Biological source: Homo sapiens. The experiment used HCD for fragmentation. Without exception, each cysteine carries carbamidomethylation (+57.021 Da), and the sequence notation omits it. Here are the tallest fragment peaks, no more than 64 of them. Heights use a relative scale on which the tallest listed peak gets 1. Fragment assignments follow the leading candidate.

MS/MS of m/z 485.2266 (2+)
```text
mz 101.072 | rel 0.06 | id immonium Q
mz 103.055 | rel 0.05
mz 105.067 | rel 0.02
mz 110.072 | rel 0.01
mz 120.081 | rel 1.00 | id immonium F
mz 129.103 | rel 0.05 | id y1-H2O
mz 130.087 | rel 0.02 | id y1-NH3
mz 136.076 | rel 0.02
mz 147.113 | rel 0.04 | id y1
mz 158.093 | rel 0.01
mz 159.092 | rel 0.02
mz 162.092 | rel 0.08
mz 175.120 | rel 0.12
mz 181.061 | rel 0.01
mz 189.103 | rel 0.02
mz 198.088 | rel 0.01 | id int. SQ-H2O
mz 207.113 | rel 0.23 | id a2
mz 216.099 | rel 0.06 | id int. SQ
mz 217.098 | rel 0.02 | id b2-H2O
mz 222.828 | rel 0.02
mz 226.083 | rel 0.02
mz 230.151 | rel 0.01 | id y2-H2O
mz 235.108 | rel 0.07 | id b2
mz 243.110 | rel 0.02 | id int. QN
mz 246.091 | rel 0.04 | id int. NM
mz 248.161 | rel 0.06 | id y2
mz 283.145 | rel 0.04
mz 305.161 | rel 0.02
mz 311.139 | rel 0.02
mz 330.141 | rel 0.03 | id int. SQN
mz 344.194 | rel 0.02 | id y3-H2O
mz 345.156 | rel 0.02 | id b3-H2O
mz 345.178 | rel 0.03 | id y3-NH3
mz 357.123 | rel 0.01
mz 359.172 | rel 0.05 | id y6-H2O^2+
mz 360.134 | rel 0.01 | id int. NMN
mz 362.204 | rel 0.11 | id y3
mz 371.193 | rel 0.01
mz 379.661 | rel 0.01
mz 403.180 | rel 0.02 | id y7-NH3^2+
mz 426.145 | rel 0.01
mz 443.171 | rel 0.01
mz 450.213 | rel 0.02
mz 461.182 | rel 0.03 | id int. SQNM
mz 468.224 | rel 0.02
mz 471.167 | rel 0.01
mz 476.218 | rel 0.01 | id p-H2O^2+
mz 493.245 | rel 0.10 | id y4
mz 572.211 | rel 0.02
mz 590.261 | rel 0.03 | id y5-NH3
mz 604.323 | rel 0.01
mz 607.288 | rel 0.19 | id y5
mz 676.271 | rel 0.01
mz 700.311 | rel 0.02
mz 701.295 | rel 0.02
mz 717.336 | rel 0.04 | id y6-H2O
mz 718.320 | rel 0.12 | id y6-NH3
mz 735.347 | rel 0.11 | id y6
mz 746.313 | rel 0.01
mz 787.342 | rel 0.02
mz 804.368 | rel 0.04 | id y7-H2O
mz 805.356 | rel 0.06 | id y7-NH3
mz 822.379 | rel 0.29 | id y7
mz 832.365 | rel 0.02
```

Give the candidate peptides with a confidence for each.
FSQNMNTK
Probability: 99%

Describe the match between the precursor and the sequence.
From the calculated m/z, 485.2266, an error of +0.1 ppm follows.